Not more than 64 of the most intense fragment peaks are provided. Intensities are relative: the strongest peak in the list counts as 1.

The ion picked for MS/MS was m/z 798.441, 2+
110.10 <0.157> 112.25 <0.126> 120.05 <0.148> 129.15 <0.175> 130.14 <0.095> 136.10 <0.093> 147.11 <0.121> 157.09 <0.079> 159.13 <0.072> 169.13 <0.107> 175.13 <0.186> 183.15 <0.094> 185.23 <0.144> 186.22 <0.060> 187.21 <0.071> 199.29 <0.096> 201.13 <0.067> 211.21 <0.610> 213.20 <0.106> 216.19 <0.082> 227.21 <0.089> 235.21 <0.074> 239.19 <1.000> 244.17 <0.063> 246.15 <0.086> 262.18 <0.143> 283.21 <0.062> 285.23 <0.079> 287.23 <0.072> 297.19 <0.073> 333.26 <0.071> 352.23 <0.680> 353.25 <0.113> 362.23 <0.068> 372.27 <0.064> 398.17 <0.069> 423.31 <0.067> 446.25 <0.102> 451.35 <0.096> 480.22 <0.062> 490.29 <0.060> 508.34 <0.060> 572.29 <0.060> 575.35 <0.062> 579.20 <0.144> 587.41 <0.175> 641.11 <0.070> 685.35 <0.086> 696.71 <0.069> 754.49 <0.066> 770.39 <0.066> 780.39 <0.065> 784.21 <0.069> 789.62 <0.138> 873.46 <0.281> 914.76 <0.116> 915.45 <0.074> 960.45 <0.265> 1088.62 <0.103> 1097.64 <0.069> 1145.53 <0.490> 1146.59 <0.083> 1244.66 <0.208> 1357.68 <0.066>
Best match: (+26)-VLLVGQSPNSELSAR
Assignment confidence: fairly high
Modifications: an acetaldehyde adduct on the N-terminus; Theoretical neutral mass: 1594.8679 Da; Share of listed intensity explained: 56%; Bonds covered: 11 of 14; Neutral mass: 1594.867 Da; Stretches of unproven order: V1-L2, P8-S10
Annotated peaks: 175.13 -> y1 +R; 246.15 -> y2 +A; 333.26 -> y3 +S; 446.25 -> y4 +L; 575.35 -> y5 +E; 873.46 -> y8 +PNS; 960.45 -> y9 +S; 1088.62 -> y10 +Q; 1145.53 -> y11 +G; 1244.66 -> y12 +V; 1357.68 -> y13 +L; 239.19 -> b2 +(+26)-VL; 352.23 -> b3 +L; 451.35 -> b4 +V; 508.34 -> b5 +G; 157.09 -> y1-H2O; 490.29 -> b5-H2O; 211.21 -> a2; 423.31 -> a4; 789.62 -> prec-H2O++; 353.25 -> b3 isotope; 1146.59 -> y11 isotope

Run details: Sample details: organism: Salmonella enterica serovar Typhimurium; material: cells; medium: M9CA medium with glucose. Digest: trypsin. For these measurements the instrument was Orbitrap Fusion Lumos. Fragment tolerance: 0.5 m/z.